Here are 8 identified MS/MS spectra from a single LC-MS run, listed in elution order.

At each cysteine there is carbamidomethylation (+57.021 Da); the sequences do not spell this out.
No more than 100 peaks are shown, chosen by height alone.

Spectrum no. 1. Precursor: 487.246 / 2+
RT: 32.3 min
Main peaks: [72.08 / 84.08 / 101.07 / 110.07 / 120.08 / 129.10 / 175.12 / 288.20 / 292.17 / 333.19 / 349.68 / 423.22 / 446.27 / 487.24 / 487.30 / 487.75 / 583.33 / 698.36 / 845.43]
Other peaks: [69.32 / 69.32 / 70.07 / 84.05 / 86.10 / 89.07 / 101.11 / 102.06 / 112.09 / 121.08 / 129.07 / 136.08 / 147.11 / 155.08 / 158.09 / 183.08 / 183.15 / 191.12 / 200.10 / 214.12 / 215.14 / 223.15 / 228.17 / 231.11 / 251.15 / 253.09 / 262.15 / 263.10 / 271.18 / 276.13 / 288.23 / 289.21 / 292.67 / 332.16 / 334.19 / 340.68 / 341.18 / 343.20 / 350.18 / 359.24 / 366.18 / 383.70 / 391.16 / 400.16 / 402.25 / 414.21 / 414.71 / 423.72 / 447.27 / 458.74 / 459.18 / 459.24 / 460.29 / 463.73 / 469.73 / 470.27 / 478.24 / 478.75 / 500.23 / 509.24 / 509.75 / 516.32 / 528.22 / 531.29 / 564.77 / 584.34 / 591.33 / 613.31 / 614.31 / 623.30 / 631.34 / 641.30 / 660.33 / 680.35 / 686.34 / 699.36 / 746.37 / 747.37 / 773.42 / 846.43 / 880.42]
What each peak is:
mz,ion
86.10,imm. L/I
101.07,a2
110.07,imm. H
112.09,imm. R-NH3
120.08,imm. F
121.08,imm. F M+1
129.07,b2
158.09,y1-NH3
175.12,y1
223.15,internal HL-CO
251.15,internal HL
253.09,internal DH
262.15,y2
263.10,internal FD
276.13,b3
292.17,y5++
292.67,y5++ M+1
333.19,y3
334.19,y3 M+1
340.68,y6-H2O++
349.68,y6++
350.18,y6++ M+1
366.18,internal DHL
391.16,b4
400.16,internal FDH
414.21,y7-H2O++
414.71,y7-H2O++ M+1
423.22,y7++
423.72,y7++ M+1
446.27,y4
447.27,y4 M+1
458.74,y8++
459.24,y8++ M+1
478.24,precursor-H2O++
478.75,precursor-H2O++ M+1
487.24,precursor++
487.75,precursor++ M+1
500.23,a5
528.22,b5
583.33,y5
613.31,a6
614.31,a6 M+1
641.30,b6
680.35,y6-H2O
698.36,y6
699.36,y6 M+1
845.43,y7
846.43,y7 M+1
Putative IDs:
* GAFDHLASR	0.99
Order not fixed by the main ion series: none

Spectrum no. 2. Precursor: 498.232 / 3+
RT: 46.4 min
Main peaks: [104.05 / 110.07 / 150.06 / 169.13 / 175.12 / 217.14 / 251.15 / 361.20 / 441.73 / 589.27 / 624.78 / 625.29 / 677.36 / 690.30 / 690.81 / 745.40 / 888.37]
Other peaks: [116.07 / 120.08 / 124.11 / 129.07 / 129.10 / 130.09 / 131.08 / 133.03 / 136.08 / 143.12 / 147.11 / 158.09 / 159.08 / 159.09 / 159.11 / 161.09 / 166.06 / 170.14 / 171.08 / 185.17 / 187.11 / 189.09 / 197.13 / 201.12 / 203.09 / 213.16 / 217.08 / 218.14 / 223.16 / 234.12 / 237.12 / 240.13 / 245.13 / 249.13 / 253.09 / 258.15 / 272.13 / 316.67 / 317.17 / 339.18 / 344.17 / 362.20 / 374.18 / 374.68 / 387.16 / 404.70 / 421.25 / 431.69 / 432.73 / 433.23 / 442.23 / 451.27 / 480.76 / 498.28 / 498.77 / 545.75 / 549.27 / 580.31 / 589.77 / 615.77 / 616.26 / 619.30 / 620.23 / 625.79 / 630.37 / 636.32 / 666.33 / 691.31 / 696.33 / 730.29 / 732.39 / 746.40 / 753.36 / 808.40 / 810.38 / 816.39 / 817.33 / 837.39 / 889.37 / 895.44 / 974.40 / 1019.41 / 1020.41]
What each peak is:
mz,ion
104.05,imm. M
131.08,internal AS-CO
158.09,y1-NH3
159.08,internal AS
159.09,imm. W
159.11,internal SV-CO
175.12,y1
187.11,internal SV
203.09,internal MA
217.14,a2
218.14,a2 M+1
240.13,internal ASV-H2O
245.13,b2
258.15,internal ASV
272.13,internal DR
316.67,y4++
317.17,y4++ M+1
344.17,y2-NH3
361.20,y2
362.20,y2 M+1
374.18,y5++
374.68,y5++ M+1
387.16,internal DDR
431.69,y6++
545.75,y8++
589.27,y9++
589.77,y9++ M+1
624.78,y10++
625.29,y10++ M+1
625.79,y10++ M+2
690.30,y11++
690.81,y11++ M+1
691.31,y11++ M+2
974.40,y7-NH3
Putative IDs:
* LMASVEDDRDWR	0.99
Order not fixed by the main ion series: V5-E6, R9-D10

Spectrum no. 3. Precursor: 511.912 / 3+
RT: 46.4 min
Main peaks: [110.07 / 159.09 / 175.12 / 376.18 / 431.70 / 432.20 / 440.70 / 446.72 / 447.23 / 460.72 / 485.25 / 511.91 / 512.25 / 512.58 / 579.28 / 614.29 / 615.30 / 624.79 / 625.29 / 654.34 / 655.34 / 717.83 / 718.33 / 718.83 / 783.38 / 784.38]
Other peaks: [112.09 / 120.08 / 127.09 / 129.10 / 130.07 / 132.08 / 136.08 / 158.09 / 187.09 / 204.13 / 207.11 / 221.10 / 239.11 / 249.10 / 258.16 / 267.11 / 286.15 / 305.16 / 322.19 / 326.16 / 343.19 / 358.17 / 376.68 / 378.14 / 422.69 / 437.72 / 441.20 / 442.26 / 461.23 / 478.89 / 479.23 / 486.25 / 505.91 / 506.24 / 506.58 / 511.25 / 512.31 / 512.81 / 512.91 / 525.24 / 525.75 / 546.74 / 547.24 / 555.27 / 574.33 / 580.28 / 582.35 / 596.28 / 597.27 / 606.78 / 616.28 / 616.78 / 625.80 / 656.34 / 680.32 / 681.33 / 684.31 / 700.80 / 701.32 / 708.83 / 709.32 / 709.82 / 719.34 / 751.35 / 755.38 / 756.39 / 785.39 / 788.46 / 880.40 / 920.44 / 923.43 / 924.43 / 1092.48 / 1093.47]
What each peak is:
mz,ion
110.07,imm. H
112.09,imm. R-NH3
120.08,imm. F
136.08,imm. Y
158.09,y1-NH3
159.09,imm. W
175.12,y1
239.11,internal EH-CO
249.10,internal EH-H2O
258.16,a2
267.11,internal EH
286.15,b2
305.16,y2-NH3
322.19,y2
343.19,internal WR
376.18,y5++
376.68,y5++ M+1
431.70,y6-H2O++
432.20,y6-H2O++ M+1
440.70,y6++
441.20,y6++ M+1
442.26,b3
460.72,b7++
461.23,b7++ M+1
478.89,y10+++
479.23,y10+++ M+1
485.25,y3
486.25,y3 M+1
505.91,precursor-H2O+++
506.24,precursor-H2O+++ M+1
506.58,precursor-H2O+++ M+2
511.91,precursor+++
512.25,precursor+++ M+1
512.58,precursor+++ M+2
512.91,precursor+++ M+3
525.24,b8++
525.75,b8++ M+1
546.74,y8++
547.24,y8++ M+1
555.27,internal WRPD
596.28,y4-H2O
606.78,b9++
614.29,y4
615.30,y4 M+1
616.28,y9-NH3++
616.78,y9-NH3++ M+1
624.79,y9++
625.29,y9++ M+1
625.80,y9++ M+2
654.34,b5
655.34,b5 M+1
656.34,b5 M+2
708.83,y10-H2O++
709.32,y10-NH3++
709.82,y10-NH3++ M+1
717.83,y10++
718.33,y10++ M+1
718.83,y10++ M+2
719.34,y10++ M+3
751.35,y5
755.38,a6
756.39,a6 M+1
783.38,b6
784.38,b6 M+1
785.39,b6 M+2
880.40,y6
920.44,b7
1092.48,y8
1093.47,y8 M+1
Putative IDs:
* VWRPDEHEYFR	0.99
Order not fixed by the main ion series: P4-D5

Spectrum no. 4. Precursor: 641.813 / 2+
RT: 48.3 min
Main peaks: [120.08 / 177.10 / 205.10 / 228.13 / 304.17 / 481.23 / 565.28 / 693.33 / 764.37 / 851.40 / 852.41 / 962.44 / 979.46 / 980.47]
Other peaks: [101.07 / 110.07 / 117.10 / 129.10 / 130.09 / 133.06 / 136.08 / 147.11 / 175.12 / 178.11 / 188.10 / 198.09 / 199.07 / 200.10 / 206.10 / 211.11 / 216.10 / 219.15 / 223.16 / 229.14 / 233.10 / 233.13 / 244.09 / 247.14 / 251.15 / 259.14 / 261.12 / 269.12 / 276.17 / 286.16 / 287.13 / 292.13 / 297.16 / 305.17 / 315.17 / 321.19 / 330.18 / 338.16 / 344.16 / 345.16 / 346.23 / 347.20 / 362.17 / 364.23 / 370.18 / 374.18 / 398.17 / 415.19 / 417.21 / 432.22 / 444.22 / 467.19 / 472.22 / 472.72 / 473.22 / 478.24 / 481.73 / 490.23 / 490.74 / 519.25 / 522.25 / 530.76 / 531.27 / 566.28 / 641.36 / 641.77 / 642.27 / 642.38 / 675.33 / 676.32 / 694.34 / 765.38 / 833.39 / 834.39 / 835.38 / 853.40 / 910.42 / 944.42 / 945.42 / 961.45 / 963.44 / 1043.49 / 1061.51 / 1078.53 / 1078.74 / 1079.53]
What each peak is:
mz,ion
101.07,imm. Q
120.08,imm. F
175.12,y1
177.10,a2
178.11,a2 M+1
188.10,internal QS-CO
198.09,internal QS-H2O
200.10,internal AQ
205.10,b2
206.10,b2 M+1
216.10,internal QS
219.15,internal FV-CO
228.13,internal VQ
229.14,internal VQ M+1
247.14,internal FV
269.12,internal QSA-H2O
276.17,y2
286.16,b3-H2O
287.13,internal QSA
297.16,internal VQS-H2O
304.17,b3
305.17,b3 M+1
315.17,internal VQS
330.18,y3-NH3
338.16,y6-H2O++
347.20,y3
374.18,y7-NH3++
415.19,b4-NH3
432.22,b4
478.24,y4
481.23,y9-H2O++
481.73,y9-H2O++ M+1
490.23,y9++
490.74,y9++ M+1
519.25,b5
530.76,y10-H2O++
531.27,y10-H2O++ M+1
565.28,y5
566.28,y5 M+1
675.33,y6-H2O
693.33,y6
694.34,y6 M+1
764.37,y7
765.38,y7 M+1
833.39,y8-H2O
851.40,y8
852.41,y8 M+1
961.45,y9-H2O
962.44,y9-NH3
963.44,y9-NH3 M+1
979.46,y9
980.47,y9 M+1
1061.51,y10-NH3
1078.53,y10
1079.53,y10 M+1
Putative IDs:
* GFVQSAQSMATR	0.99
Order not fixed by the main ion series: G1-F2

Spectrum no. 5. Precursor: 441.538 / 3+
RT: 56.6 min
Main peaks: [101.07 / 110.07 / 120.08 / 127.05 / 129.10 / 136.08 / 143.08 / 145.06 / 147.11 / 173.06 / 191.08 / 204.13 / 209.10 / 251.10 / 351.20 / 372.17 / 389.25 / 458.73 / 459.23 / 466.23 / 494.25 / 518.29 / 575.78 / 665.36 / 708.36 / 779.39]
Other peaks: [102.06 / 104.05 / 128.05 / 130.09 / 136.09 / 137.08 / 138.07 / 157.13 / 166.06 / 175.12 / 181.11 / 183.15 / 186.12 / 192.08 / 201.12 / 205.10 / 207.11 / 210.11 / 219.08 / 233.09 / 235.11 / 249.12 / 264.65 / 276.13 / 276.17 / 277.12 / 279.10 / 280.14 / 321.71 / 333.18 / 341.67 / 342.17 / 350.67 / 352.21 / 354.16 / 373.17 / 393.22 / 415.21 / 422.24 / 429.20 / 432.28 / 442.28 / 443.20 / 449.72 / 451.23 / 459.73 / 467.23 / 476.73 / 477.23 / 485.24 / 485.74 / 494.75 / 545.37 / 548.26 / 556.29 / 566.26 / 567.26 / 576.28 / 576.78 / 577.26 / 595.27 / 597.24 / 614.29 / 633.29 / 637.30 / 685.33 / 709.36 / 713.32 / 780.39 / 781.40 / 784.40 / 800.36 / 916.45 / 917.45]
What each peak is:
mz,ion
102.06,imm. E
110.07,imm. H
120.08,imm. F
129.10,y1-H2O
130.09,y1-NH3
136.08,imm. Y
137.08,imm. Y M+1
145.06,a2
147.11,y1
173.06,b2
181.11,internal AH-CO
186.12,y2-H2O
204.13,y2
205.10,internal FG
207.11,internal YA-CO
209.10,internal AH
210.11,internal AH M+1
235.11,internal YA
251.10,internal DY-CO
279.10,internal DY
280.14,internal AHA
351.20,y3
352.21,y3 M+1
372.17,internal YAH
373.17,internal YAH M+1
393.22,internal AHAL
429.20,internal ALED
443.20,internal YAHA
449.72,y8-H2O++
451.23,internal HALE
458.73,y8++
459.23,y8++ M+1
459.73,y8++ M+2
466.23,y4
467.23,y4 M+1
485.24,y9-H2O++
485.74,y9-H2O++ M+1
494.25,y9++
494.75,y9++ M+1
575.78,y10++
576.28,y10++ M+1
576.78,y10++ M+2
577.26,y5-H2O
595.27,y5
597.24,b6-H2O
633.29,y11++
708.36,y6
709.36,y6 M+1
779.39,y7
780.39,y7 M+1
781.40,y7 M+2
916.45,y8
917.45,y8 M+1
Putative IDs:
* GDYAHALEDFGK	0.99
Order not fixed by the main ion series: none

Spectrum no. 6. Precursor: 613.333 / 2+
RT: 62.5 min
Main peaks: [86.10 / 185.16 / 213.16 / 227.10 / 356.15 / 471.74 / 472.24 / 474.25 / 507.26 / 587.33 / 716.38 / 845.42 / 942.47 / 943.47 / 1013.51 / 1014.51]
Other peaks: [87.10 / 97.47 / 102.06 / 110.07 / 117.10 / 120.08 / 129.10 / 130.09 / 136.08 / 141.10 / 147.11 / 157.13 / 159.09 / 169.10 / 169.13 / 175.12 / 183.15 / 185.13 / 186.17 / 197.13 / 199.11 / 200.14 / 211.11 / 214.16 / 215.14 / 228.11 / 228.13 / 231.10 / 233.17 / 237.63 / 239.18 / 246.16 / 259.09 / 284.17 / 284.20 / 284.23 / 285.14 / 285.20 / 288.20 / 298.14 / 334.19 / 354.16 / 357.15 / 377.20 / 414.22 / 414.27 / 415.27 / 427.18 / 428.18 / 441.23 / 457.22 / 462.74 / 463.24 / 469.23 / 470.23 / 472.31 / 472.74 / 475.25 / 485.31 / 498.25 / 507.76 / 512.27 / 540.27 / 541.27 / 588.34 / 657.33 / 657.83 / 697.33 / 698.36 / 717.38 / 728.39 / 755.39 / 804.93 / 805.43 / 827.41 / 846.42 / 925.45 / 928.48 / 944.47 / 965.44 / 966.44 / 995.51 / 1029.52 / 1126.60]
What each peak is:
mz,ion
86.10,imm. L/I
87.10,imm. L/I M+1
102.06,imm. E
141.10,internal AP-CO
157.13,internal IA-CO
169.10,internal AP
175.12,y1
185.13,internal IA
185.16,a2
186.17,a2 M+1
199.11,internal PE-CO
213.16,b2
214.16,b2 M+1
227.10,internal PE
231.10,internal EE-CO
246.16,y2
259.09,internal EE
284.20,b3
285.20,b3 M+1
298.14,internal APE
356.15,internal PEE
357.15,internal PEE M+1
377.20,y3
427.18,internal APEE
428.18,internal APEE M+1
457.22,y4-NH3
462.74,y8-H2O++
463.24,y8-H2O++ M+1
469.23,internal PEEI
470.23,internal PEEI M+1
471.74,y8++
472.24,y8++ M+1
472.74,y8++ M+2
474.25,y4
475.25,y4 M+1
498.25,y9-H2O++
507.26,y9++
507.76,y9++ M+1
587.33,y5
588.34,y5 M+1
697.33,internal PEEIPM
698.36,y6-H2O
716.38,y6
717.38,y6 M+1
827.41,y7-H2O
845.42,y7
846.42,y7 M+1
925.45,y8-NH3
942.47,y8
943.47,y8 M+1
944.47,y8 M+2
1013.51,y9
1014.51,y9 M+1
1126.60,y10
Putative IDs:
* VIAPEEIPMAR	0.99
Order not fixed by the main ion series: none

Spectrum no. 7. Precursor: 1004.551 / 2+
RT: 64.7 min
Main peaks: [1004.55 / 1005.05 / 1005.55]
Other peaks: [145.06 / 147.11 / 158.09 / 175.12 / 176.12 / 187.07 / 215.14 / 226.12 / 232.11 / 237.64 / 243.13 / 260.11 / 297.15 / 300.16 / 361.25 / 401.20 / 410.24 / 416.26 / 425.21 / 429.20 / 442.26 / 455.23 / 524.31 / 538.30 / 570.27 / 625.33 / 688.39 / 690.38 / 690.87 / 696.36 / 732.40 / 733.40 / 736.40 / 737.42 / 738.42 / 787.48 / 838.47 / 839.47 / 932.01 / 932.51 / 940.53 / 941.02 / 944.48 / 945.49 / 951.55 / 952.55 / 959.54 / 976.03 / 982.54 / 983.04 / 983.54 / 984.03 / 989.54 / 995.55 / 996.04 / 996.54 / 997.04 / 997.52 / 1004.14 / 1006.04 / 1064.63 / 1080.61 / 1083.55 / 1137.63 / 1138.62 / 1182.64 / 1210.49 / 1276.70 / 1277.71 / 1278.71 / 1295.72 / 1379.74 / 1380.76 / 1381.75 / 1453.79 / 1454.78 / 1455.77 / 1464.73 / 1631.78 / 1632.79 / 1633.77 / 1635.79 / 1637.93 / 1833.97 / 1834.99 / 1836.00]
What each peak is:
mz,ion
158.09,y1-NH3
175.12,y1
176.12,y1 M+1
215.14,internal TL
226.12,b3
297.15,internal APQ
410.24,internal PQAI
416.26,y3
425.21,b5
538.30,b6
625.33,b7
696.36,b8
732.40,y6
733.40,y6 M+1
932.01,y17-NH3++
932.51,y17-NH3++ M+1
940.53,y17++
944.48,y8
945.49,y8 M+1
976.03,y18++
995.55,precursor-H2O++
996.04,precursor-NH3++
996.54,precursor-NH3++ M+1
997.04,precursor-NH3++ M+2
1004.55,precursor++
1005.05,precursor++ M+1
1005.55,precursor++ M+2
1064.63,b11
1083.55,y9-NH3
1182.64,y10-NH3
1276.70,b13
1277.71,b13 M+1
1278.71,b13 M+2
1295.72,y11-NH3
1453.79,y13-NH3
1833.97,b18
Putative IDs:
* GAPQAISALVRPDSQTLQR	0.99
Order not fixed by the main ion series: Q4-A5, L9-R11, P12-D13, S14-T16, L17-Q18

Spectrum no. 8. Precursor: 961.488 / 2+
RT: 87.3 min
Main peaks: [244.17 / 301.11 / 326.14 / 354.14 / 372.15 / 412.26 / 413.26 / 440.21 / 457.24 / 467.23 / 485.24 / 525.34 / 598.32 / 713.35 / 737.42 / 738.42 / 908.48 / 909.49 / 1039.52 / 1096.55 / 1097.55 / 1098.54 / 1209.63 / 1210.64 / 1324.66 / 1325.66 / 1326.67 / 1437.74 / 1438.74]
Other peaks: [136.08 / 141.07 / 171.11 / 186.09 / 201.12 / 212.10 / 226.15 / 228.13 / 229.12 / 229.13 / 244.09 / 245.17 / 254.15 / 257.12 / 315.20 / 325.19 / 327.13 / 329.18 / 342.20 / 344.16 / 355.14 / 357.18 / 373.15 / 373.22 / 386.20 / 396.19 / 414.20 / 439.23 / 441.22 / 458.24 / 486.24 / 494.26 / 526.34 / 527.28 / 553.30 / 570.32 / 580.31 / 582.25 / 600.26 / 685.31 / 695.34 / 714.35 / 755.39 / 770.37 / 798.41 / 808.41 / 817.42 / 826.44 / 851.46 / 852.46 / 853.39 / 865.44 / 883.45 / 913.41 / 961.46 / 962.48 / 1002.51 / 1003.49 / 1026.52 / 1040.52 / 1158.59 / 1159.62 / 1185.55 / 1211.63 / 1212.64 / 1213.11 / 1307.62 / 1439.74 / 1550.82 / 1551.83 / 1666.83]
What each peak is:
mz,ion
171.11,internal LG
186.09,b3
201.12,internal DI-CO
212.10,internal NP
226.15,y2-H2O
229.12,internal DI
229.13,a4
244.09,internal GAD
244.17,y2
245.17,y2 M+1
257.12,b4
301.11,internal GGAD
315.20,y3
327.13,internal NPD
342.20,internal DII
344.16,a5
354.14,b5-H2O
355.14,b5-H2O M+1
357.18,internal GADI
372.15,b5
373.15,b5 M+1
412.26,y4
413.26,y4 M+1
440.21,internal NPDL
441.22,internal NPDL M+1
457.24,a6
458.24,a6 M+1
467.23,b6-H2O
485.24,b6
486.24,b6 M+1
494.26,internal PDLPA
525.34,y5
526.34,y5 M+1
570.32,a7
580.31,b7-H2O
598.32,b7
695.34,b8-H2O
713.35,b8
714.35,b8 M+1
737.42,y7
738.42,y7 M+1
826.44,b9
851.46,y8
852.46,y8 M+1
865.44,b10-H2O
883.45,b10
908.48,y9
909.49,y9 M+1
1039.52,y10
1040.52,y10 M+1
1096.55,y11
1097.55,y11 M+1
1098.54,y11 M+2
1185.55,b13
1209.63,y12
1210.64,y12 M+1
1211.63,y12 M+2
1212.64,y12 M+3
1307.62,y13-NH3
1324.66,y13
1325.66,y13 M+1
1326.67,y13 M+2
1437.74,y14
1438.74,y14 M+1
1439.74,y14 M+2
1550.82,y15
1551.83,y15 M+1
Putative IDs:
* AGGADIIDLGMGNPDLPAPK	0.99
Order not fixed by the main ion series: A1-G3, P14-D15, P19-K20

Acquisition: Taxon: Methylocystis hydrogenophila. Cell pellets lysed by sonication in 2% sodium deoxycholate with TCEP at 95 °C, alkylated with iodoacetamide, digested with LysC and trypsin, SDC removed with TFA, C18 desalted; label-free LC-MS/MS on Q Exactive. Conditions of this sample: strain: SC2; material: cells. Enzyme: trypsin. The peptides were measured on Q Exactive.